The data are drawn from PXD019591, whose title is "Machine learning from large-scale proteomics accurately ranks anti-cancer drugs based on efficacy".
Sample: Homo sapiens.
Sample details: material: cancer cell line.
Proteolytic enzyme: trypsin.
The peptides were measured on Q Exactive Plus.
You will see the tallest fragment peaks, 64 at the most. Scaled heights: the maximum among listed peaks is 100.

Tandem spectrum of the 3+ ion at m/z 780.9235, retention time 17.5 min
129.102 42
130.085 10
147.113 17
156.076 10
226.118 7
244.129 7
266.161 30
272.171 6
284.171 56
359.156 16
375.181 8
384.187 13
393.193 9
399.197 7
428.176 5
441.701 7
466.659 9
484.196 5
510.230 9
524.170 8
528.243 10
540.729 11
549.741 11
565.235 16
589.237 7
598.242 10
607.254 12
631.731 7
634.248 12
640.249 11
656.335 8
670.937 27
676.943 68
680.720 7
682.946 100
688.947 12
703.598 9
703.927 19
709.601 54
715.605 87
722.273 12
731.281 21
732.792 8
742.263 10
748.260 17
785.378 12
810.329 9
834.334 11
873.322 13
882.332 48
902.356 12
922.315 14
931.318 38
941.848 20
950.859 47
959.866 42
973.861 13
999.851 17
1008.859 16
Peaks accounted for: 147.11 (y1) | 284.17 (y2) | 399.20 (y3) | 528.24 (y4) | 656.34 (y5) | 785.38 (y6) | 393.19 (y6^2+) | 244.13 (b2) | 359.16 (b3) | 129.10 (y1-18) | 130.09 (y1-17) | 266.16 (y2-18) | 510.23 (y4-18) | 384.19 (y6-18^2+) | 441.70 (y7-18^2+) | 549.74 (y9-98^2+) | 607.25 (y10-98^2+) | 226.12 (b2-18) | 428.18 (b4-98) | 565.24 (b5-98) | 466.66 (b8-98^2+) | 524.17 (b9-98^2+) | 748.26 (prec-98^3+)
Proposed peptides: {"KDDS[Phospho]HS[Phospho]AEDS[Phospho]EDEKEDHK": "highly likely, 95%"}
Monoisotopic mass: 2339.7506 Da
Mass error: -0.8 ppm
Explained intensity: 29%
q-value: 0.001